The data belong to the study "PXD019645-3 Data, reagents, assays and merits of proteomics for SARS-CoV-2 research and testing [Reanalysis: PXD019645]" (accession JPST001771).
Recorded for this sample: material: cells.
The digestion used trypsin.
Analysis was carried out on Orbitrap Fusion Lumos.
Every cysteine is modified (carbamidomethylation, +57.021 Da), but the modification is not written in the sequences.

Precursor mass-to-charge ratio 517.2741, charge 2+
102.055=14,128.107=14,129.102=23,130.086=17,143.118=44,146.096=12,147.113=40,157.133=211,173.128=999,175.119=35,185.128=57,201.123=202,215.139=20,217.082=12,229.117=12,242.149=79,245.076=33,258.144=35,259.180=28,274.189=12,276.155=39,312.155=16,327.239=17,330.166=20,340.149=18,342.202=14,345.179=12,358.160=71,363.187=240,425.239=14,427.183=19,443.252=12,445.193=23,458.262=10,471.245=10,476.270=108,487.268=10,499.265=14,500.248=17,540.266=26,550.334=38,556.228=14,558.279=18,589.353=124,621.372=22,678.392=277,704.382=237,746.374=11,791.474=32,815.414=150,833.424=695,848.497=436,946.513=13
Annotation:
- 147.113: y(1)
- 276.155: y(2)
- 363.187: y(3)
- 476.270: y(4)
- 589.353: y(5)
- 704.382: y(6)
- 833.424: y(7)
- 946.513: y(8)
- 201.123: b(2)
- 330.166: b(3)
- 445.193: b(4)
- 558.279: b(5)
- 129.102: y(1)-H2O
- 130.086: y(1)-NH3
- 258.144: y(2)-H2O
- 345.179: y(3)-H2O
- 458.262: y(4)-H2O
- 815.414: y(7)-H2O
- 312.155: b(3)-H2O
- 427.183: b(4)-H2O
- 540.266: b(5)-H2O
- 173.128: a(2)
- 217.082: int(SE)
- 229.117: int(DL)
- 245.076: int(ED)
- 340.149: int(LED-H2O)
- 342.202: int(DLL)
- 358.160: int(LED)
- 443.252: int(LLSE)
- 471.245: int(LEDL)
- 102.055: E immonium
Potential peptides: {"SLEDLLSEK": "99%"}
Mods: none; Formula: C44H76N10O18; Mass error: -0.2 ppm; Explained intensity: 70%; Backbone bonds with an ion: 8 of 8; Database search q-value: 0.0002; Neutral mass: 1032.534 Da